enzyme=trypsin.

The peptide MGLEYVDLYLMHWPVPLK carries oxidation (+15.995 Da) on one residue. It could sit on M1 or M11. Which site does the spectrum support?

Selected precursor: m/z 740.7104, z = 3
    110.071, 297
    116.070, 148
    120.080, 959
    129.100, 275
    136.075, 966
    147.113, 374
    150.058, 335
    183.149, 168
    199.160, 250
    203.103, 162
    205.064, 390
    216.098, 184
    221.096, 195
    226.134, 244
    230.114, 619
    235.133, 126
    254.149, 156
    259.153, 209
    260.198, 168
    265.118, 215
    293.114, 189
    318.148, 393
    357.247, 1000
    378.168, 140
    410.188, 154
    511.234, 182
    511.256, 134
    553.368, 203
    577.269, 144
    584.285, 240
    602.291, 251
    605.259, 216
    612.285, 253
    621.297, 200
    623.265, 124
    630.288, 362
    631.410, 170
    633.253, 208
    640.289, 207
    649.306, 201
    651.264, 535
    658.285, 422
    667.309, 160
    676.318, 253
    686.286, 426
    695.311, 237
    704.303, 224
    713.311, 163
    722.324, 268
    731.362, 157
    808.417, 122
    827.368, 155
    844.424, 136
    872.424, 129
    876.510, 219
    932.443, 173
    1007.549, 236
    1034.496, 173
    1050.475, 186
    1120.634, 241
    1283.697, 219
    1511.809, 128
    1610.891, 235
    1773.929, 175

The ion evidence from b2 at 205.064, b3 at 318.148 and y9 at 1120.634 matches a modified M1 and not a modification on M11. M1 bears the modification, and the peptide is M[Oxidation]GLEYVDLYLMHWPVPLK.

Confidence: 0.99
Fragment ions: 147.113 is y1 | 260.198 is y2 | 357.247 is y3 | 553.368 is y5 | 876.510 is y7 | 1007.549 is y8 | 1120.634 is y9 | 1283.697 is y10 | 1511.809 is y12 | 1773.929 is y14 | 205.064 is b2 | 318.148 is b3 | 932.443 is b15^2+ | 254.149 is b3-64 | 378.168 is YVD internal | 110.071 is imm. H | 136.075 is imm. Y